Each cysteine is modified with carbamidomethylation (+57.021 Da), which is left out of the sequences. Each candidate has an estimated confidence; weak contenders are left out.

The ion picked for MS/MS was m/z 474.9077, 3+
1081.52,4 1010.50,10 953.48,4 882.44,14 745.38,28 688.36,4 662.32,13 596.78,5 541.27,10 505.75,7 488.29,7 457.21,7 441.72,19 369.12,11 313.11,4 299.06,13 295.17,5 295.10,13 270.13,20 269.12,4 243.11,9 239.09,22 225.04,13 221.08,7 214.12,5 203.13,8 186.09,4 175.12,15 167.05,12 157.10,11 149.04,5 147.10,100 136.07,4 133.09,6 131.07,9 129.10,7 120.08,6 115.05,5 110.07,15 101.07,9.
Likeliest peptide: VGGQAGAHGAEALER [99%]
PTMs: none
Monoisotopic mass: 1421.7011 Da
Mass error: +0.1 ppm
Explained intensity: 40%
Backbone bonds with an ion: 10 of 14
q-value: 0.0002
Assigned peaks: 101.07: imm(Q), 110.07: imm(H), 129.10: a2+, 157.10: b2+, 175.12: y1+, 214.12: b3+, 243.11: internal GGQ, 441.72: y8++, 505.75: y10++, 541.27: b7+, 596.78: y12-NH3++, 662.32: y14++, 688.36: y6+, 745.38: y7+, 882.44: y8+, 953.48: y9+, 1010.50: y10+, 1081.52: y11+

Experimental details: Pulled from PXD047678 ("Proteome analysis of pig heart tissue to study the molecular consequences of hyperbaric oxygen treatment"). The analysed material came from Sus scrofa domesticus. The sample: material: heart tissue (left ventricle); treatment: control (normobaric ventilation); extract: Triton X-100 insoluble pellet (myofilaments). The peptides result from digestion with trypsin. Measured on Q Exactive (HCD).